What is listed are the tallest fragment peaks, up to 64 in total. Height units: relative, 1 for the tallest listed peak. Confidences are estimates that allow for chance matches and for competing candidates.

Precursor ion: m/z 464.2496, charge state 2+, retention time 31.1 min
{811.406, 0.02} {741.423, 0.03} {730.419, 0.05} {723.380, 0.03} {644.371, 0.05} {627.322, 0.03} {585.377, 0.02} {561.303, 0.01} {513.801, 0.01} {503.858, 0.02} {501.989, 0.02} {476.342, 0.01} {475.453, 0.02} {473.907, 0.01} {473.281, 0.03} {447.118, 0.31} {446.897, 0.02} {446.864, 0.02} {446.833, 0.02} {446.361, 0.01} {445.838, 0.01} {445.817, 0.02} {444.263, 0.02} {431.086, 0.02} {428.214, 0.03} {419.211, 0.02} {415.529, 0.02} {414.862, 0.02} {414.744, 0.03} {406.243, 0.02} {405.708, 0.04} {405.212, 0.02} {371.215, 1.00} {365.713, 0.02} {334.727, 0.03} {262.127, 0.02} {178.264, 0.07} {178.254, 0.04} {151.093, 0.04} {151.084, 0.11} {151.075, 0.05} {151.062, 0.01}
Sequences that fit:
  DAPPSRVSV, probability 95%
Elemental formula: C39H66N12O14 | Calculated mass: 926.4821 Da | Mass error: +2.7 ppm | Explained intensity: 48% | Bonds covered: 4 of 8 | From protein: Protein scribble homolog (SCRIB, Q14160) | Location: 439-447 | Taxon: Homo sapiens | Observed mass: 926.485 Da | Order not shown by the fragments: D1-A2, P4-V7
Ions assigned:
* 371.215 = y7++
* 405.708 = b8++
* 644.371 = y6+
* 723.380 = b7+
* 741.423 = y7+

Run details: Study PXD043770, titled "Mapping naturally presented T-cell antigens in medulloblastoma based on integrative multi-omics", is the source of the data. Source organism: Homo sapiens. Conditions of this sample: material: brain tumor tissue; clinical group: medulloblastoma; extract: HLA class I immunoprecipitation (W6/32). Protease: none. Acquisition details: instrument Orbitrap Fusion Lumos, fragmentation CID.